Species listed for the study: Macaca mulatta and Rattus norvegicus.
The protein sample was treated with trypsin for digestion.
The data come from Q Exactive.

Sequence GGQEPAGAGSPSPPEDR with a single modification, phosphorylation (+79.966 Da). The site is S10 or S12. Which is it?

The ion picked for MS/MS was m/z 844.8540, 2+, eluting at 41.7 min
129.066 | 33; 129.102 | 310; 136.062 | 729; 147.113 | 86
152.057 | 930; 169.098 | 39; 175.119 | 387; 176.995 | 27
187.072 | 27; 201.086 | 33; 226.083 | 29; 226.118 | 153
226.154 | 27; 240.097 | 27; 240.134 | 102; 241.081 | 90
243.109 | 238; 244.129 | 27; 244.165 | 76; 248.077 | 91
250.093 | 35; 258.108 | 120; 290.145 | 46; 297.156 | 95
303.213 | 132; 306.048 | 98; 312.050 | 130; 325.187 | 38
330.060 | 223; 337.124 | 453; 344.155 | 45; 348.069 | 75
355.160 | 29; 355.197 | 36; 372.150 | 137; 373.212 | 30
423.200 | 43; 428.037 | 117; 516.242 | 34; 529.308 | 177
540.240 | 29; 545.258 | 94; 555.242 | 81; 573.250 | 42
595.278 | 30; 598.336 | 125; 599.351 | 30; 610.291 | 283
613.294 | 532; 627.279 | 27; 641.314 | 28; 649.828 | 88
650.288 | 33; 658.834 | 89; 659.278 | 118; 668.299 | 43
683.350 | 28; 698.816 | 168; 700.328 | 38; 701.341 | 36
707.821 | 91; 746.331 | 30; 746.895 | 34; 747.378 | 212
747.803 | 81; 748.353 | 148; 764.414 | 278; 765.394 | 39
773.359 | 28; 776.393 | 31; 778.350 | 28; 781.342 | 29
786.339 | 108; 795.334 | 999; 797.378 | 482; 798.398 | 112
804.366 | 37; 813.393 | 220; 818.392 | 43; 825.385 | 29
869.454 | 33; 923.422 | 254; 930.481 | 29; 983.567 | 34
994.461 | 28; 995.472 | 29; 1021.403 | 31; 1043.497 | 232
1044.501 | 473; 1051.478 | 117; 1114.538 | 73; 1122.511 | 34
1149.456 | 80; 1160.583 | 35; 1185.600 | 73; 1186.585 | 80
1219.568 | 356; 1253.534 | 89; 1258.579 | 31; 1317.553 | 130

So it is S10: GGQEPAGAGS[Phospho]PSPPEDR. Supporting ion data: y6 at 700.328 and y7 at 797.378. Fit: S10, not S12.

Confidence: 99%
Marked peaks: 175.12 -> y1, 290.15 -> y2, 516.24 -> y4, 613.29 -> y5, 700.33 -> y6, 797.38 -> y7, 1021.40 -> y9, 1149.46 -> y11, 1317.55 -> y13, 659.28 -> y13++, 243.11 -> b3, 372.15 -> b4, 540.24 -> b6, 668.30 -> b8, 595.28 -> y5-H2O, 923.42 -> y9-H3PO4, 994.46 -> y10-H3PO4, 1051.48 -> y11-H3PO4, 1122.51 -> y12-H3PO4, 1219.57 -> y13-H3PO4, 610.29 -> y13-H3PO4++, 226.08 -> b3-NH3, 650.29 -> b8-H2O, 344.16 -> a4, 226.12 -> PAG internal, 297.16 -> PAGA internal, 355.16 -> QEP internal, 995.47 -> y10-H3PO4 M+1